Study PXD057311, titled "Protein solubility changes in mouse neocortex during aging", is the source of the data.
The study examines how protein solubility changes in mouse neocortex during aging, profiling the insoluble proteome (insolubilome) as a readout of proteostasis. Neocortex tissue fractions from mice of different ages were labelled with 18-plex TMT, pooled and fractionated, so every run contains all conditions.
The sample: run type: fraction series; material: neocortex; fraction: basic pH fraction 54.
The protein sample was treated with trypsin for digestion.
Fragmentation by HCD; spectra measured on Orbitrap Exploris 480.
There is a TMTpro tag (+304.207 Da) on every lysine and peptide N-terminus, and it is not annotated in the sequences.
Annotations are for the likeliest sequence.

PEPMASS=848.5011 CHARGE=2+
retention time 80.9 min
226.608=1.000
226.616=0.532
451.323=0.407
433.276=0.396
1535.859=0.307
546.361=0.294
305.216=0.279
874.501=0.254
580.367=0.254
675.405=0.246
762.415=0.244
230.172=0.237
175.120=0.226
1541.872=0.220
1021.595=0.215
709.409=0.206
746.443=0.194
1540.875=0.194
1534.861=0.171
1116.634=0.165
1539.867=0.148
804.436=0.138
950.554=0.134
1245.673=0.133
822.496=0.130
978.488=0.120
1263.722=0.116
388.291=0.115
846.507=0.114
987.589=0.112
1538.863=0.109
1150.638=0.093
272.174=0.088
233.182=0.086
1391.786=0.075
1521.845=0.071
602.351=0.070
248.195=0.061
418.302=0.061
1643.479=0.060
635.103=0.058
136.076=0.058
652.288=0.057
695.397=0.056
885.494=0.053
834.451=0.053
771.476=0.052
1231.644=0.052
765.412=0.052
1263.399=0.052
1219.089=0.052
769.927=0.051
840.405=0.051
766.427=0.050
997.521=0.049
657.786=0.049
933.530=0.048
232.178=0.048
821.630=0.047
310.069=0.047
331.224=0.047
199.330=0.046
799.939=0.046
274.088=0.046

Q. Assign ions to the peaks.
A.
451.32	y1
433.28	b1
546.36	b2
305.22	whole tag
874.50	b5
580.37	y2
675.41	b3
1021.60	y6
709.41	y3
746.44	b4
1116.63	b7
950.55	y5
1245.67	b8
822.50	y4
1263.72	y8
846.51	a5
987.59	b6
1150.64	y7
933.53	y5-NH3

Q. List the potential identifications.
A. QLEAQLEEK (prob. 0.99)

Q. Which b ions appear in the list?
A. b1, b2, b3, b4, b5, b6, b7 and b8.

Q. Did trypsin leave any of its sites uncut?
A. Count: 0.

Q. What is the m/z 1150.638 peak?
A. The ion y7 accounts for m/z 1150.638: the last 7 residues (EAQLEEK), charge 1+.

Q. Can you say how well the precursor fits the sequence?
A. Theoretical m/z 848.4923; mass error +10.4 ppm.